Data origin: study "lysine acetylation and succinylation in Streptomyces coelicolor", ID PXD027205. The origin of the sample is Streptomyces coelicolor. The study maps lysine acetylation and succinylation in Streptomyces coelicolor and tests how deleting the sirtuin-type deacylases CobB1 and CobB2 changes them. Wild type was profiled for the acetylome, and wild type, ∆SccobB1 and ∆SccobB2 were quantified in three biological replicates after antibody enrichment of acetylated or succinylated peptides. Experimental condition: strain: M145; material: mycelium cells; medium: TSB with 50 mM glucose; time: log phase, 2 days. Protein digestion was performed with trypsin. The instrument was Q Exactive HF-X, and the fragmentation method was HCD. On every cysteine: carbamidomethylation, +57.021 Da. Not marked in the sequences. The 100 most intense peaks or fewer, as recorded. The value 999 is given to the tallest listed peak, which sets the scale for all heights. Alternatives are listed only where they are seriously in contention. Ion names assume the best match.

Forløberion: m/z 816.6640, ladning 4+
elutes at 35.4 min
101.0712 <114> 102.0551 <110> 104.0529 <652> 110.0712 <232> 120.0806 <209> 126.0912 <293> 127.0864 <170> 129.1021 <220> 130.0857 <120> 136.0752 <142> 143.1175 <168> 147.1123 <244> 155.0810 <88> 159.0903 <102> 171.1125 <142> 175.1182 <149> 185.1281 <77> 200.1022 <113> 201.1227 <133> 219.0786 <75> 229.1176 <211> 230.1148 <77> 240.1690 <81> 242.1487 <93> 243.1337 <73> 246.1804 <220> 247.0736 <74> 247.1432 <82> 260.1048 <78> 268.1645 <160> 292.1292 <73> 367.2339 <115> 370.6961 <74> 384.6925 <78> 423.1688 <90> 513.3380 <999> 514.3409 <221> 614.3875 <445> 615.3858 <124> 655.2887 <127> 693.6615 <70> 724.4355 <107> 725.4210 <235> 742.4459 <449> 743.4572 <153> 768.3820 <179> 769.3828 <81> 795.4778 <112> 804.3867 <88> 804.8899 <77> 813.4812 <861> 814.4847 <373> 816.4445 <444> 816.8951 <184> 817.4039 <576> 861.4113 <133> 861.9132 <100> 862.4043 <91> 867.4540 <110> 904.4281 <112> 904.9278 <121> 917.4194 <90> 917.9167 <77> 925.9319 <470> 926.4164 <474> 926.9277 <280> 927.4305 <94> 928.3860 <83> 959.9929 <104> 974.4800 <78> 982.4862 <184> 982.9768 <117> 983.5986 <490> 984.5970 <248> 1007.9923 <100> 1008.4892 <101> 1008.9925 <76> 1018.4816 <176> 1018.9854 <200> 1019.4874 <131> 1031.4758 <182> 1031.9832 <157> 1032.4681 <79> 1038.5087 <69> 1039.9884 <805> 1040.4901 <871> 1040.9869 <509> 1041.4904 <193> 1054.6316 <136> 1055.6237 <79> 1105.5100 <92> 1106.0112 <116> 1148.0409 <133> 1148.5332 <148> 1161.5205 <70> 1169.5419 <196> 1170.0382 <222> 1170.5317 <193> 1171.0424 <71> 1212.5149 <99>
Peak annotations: 147.1123: y_1 | 246.1804: y_2 | 513.3380: y_5 | 614.3875: y_6 | 742.4459: y_7 | 813.4812: y_8 | 983.5986: y_10 | 1054.6316: y_11 | 959.9929: y_18++ | 655.2887: b_5 | 768.3820: b_6 | 384.6925: b_6++ | 867.4540: b_7 | 1038.5087: b_9 | 804.3867: b_14++ | 861.4113: b_15++ | 925.9319: b_16++ | 982.4862: b_17++ | 1039.9884: b_18++ | 693.6615: b_18+++ | 1105.5100: b_19++ | 1169.5419: b_21++ | 129.1021: y_1-H2O | 130.0857: y_1-NH3 | 724.4355: y_7-H2O | 725.4210: y_7-NH3 | 795.4778: y_8-H2O | 917.4194: b_16-NH3++ | 1031.4758: b_18-NH3++ | 127.0864: int(PG-CO) | 143.1175: int(IG-CO) | 155.0810: int(PG) | 171.1125: int(IG) | 185.1281: int(AI) | 200.1022: int(QA) | 201.1227: int(ID-CO) | 219.0786: int(DM-CO) | 229.1176: int(ID) | 230.1148: int(QT) | 242.1487: int(AGL) | 243.1337: int(EI) | 247.0736: int(DM) | 260.1048: int(MAG) | 268.1645: int(PGI) | 367.2339: int(PGIV) | 101.0712: imm Q | 102.0551: imm E | 104.0529: imm M | 110.0712: imm H | 120.0806: imm F | 514.3409: y_5 iso1 | 615.3858: y_6 iso1 | 769.3828: b_6 iso1 | 804.8899: b_14++ iso1 | 814.4847: y_8 iso1 | 861.9132: b_15++ iso1 | 917.9167: b_16-NH3++ iso1 | 984.5970: y_10 iso1 | 1031.9832: b_18-NH3++ iso1 | 1040.4901: b_18++ iso1 | 1040.9869: b_18++ iso2 | 1041.4904: b_18++ iso3 | 1106.0112: b_19++ iso1 | 1170.0382: b_21++ iso1 | 1170.5317: b_21++ iso2 | 1171.0424: b_21++ iso3
ID: M[Oxidation]K[Carbamyl]HQAIVGNIGHFDNEIDMAGLAQTPGIVK, probability 90%
Monoisotopic mass: 3262.6227 Da
Precursor error: +1.3 ppm
Explained intensity: 73%
Bond coverage: 19 of 29
Source protein: Adenosylhomocysteinase (ahcY, Q9KZM1)
Position in protein: 342-371
Observed mass: 3262.627 Da
Order taken from the database: M1-A5, G8-N9, I10-H12, F13-D14, P26-I28